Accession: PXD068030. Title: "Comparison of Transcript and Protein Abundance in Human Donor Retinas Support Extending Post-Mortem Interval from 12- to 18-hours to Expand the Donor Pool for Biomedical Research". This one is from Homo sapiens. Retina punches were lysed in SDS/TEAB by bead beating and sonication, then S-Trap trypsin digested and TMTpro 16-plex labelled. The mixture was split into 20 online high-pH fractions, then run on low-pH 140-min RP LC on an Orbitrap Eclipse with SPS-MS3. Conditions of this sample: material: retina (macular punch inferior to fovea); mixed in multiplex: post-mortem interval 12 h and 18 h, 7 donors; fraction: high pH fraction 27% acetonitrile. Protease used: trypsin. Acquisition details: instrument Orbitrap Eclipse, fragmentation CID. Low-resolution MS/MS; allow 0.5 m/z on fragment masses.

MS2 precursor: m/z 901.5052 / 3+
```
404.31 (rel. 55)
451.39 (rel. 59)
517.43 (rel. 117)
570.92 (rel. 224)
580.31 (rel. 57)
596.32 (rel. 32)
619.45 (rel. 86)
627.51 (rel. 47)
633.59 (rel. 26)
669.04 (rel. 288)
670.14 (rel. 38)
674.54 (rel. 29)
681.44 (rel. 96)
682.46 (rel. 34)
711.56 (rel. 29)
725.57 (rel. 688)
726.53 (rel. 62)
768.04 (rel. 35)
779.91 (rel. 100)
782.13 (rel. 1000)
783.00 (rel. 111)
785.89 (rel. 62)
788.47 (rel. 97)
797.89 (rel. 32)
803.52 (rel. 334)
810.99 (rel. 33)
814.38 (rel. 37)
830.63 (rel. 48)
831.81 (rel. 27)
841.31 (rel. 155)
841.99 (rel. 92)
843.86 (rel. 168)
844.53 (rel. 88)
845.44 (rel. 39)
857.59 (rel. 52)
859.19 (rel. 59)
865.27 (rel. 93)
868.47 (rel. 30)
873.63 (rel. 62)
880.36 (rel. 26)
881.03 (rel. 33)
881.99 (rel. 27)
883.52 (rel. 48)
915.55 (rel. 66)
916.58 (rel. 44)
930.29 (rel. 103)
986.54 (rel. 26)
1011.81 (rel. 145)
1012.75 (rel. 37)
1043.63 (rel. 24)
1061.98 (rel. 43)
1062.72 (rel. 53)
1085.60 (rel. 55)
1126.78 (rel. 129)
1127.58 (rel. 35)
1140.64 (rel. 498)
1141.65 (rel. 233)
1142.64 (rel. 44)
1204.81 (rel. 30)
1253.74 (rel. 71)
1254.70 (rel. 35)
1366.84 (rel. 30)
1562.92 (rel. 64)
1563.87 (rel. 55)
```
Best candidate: [TMTpro]-HGDVGAPIADVILPGAAYTEK[TMTpro] - 0.99
Mods: a TMTpro tag on the N-terminus and a TMTpro tag on K21; Monoisotopic mass: 2701.4936 Da; Bonds covered: 11 of 20; From protein: NADH-ubiquinone oxidoreductase 75 kDa subunit, mitochondrial (NDUFS1, P28331); Residues: 572-592; Taxon: Homo sapiens; Precursor neutral mass: 2701.494 Da; Peptide ends: one end was not made by the enzyme; Order taken from the database: H1-D10
Ions assigned: 451.39 = y1; 517.43 = b8-H2O(2+); 570.92 = y8(2+); 580.31 = y2; 596.32 = b3-H2O; 619.45 = b10(2+); 627.51 = y9(2+); 669.04 = b11(2+); 681.44 = y3; 682.46 = y3 M+1; 725.57 = b12(2+); 782.13 = b13(2+); 830.63 = b14(2+); 844.53 = y4; 845.44 = y4 M+1; 859.19 = b15(2+); 915.55 = y5; 916.58 = y5 M+1; 930.29 = b17(2+); 986.54 = y6; 1011.81 = b18(2+); 1043.63 = y7; 1126.78 = b20(2+); 1140.64 = y8; 1141.65 = y8 M+1; 1253.74 = y9; 1254.70 = y9 M+1; 1366.84 = y10; 1562.92 = b13